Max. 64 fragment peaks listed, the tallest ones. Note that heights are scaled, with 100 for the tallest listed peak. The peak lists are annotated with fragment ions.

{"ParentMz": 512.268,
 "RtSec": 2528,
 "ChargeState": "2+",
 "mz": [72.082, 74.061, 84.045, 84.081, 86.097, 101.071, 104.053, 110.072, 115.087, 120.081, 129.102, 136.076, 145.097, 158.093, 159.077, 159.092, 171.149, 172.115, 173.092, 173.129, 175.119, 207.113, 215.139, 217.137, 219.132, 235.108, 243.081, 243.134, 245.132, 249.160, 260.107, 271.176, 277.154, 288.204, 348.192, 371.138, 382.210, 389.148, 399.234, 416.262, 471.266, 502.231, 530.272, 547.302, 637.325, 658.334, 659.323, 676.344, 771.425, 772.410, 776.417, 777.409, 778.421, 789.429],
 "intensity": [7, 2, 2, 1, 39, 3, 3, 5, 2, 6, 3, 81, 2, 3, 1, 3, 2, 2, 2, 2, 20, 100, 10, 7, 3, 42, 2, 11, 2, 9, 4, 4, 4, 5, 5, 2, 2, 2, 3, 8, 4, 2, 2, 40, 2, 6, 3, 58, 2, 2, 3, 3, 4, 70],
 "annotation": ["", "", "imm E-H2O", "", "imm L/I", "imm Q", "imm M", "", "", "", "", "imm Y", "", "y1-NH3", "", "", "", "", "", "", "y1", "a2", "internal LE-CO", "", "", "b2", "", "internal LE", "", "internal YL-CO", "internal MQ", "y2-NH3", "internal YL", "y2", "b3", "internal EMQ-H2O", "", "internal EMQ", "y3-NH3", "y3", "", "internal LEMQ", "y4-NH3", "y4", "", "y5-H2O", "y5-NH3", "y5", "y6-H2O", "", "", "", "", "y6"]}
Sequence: AYLEMQLR [confident, 99%]
Theoretical neutral mass: 1022.5219 Da
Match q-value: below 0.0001
Protein's organism: Frankia alni
Observed mass: 1022.521 Da

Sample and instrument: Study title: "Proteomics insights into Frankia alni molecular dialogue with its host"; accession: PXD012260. Sampled organism(s): Frankia alni ACN14a. For digestion, trypsin was used. Acquisition was done on Q Exactive.